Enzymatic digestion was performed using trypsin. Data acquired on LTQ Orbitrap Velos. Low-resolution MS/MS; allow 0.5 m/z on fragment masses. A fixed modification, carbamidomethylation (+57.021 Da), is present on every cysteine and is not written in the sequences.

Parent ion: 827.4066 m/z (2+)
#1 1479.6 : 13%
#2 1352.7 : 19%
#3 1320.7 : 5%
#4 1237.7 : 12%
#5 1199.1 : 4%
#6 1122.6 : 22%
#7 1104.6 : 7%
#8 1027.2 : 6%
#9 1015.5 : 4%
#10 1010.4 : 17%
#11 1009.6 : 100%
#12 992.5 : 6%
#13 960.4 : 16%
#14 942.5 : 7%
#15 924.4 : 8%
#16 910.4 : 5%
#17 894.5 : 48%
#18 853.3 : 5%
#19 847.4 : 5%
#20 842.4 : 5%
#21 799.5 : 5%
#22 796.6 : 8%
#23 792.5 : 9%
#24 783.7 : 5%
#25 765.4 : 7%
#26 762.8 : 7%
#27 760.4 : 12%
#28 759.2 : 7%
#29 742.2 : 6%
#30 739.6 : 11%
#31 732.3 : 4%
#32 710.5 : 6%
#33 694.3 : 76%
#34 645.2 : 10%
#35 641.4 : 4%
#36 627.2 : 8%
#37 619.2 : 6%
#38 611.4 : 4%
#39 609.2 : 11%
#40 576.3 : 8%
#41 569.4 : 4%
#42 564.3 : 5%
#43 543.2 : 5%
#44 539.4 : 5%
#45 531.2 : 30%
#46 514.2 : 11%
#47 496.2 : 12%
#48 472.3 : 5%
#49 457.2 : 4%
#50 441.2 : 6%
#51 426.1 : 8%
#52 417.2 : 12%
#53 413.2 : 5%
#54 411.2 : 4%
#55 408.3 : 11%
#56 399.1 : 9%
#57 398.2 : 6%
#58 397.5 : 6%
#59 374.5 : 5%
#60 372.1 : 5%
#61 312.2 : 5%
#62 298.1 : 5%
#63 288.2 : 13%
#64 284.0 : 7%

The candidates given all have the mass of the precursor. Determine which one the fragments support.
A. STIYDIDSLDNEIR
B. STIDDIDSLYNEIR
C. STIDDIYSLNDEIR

Candidate B: STIDDIDSLYNEIR. b and y ions with a match: 8 for A, 16 for B and 11 for C.

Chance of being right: 99%
Fragment matches:
284.0: b3-H2O
288.2: y2
399.1: b4-H2O or y3-H2O
417.2: b4 or y3
496.2: y8-H2O^2
514.2: b5-H2O or y4-NH3
531.2: y4
627.2: b6-H2O
645.2: b6
694.3: y5
742.2: b7-H2O
760.4: b7
847.4: b8
894.5: y7
942.5: b9-H2O
960.4: b9
992.5: y8-NH3
1009.6: y8
1010.4: y8 isotope
1104.6: y9-H2O
1122.6: y9
1237.7: y10 or b11
1352.7: y11
1479.6: b13